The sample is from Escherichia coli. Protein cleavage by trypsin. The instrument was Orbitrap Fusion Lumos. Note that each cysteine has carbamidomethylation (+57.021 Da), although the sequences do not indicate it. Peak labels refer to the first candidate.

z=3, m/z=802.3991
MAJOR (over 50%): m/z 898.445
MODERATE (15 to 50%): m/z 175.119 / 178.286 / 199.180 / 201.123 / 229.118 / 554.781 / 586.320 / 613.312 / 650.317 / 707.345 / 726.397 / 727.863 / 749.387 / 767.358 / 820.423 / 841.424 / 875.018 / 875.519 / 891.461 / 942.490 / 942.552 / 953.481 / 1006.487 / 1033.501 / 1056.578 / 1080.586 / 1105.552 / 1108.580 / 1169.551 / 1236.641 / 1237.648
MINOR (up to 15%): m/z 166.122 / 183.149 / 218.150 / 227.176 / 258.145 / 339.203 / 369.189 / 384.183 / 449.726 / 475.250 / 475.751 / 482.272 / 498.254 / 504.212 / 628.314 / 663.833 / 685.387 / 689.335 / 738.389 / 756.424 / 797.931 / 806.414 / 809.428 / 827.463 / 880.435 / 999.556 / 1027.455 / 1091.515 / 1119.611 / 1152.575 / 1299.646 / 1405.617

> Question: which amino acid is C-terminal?
That is lysine (K).

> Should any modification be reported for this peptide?
Yes, the following: oxidation on M17.

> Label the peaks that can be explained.
b8 at 898.445, b7 at 841.424, y2-NH3 at 201.123, b5 at 613.312, b10 at 1108.580, y11 at 1169.551, b6 at 726.397, y10 at 1006.487, y10-CH4SO at 942.490, b11 M+1 at 1237.648, b11 at 1236.641, y11-CH4SO at 1105.552, internal-DL at 229.118, y6 at 650.317, a10 at 1080.586, y9 at 891.461, y8 at 820.423, y7 at 749.387, y6-CH4SO at 586.320, y9-CH4SO at 827.463, b3 at 369.189, internal-PLQ at 339.203, b9²⁺ at 498.254, b8²⁺ at 449.726, y7-CH4SO at 685.387, b4 at 482.272, y2 at 218.150, b8-H2O at 880.435, y8-CH4SO at 756.424

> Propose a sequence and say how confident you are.
RPDLMIDGPLQYDAAVM[+15.9949]ADVAK
Confidence: 0.99
Competing matches: none close

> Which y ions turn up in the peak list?
y2, y6, y7, y8, y9, y10 and y11.

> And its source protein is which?
Phosphate acetyltransferase (pta, P0A9M8), residues 616 to 637.

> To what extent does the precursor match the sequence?
The error is -0.5 ppm, given a calculated m/z of 802.3995.

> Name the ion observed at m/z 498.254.
m/z 498.254 is assigned as b9²⁺, that is, the first 9 residues (RPDLMIDGP), charge 2+.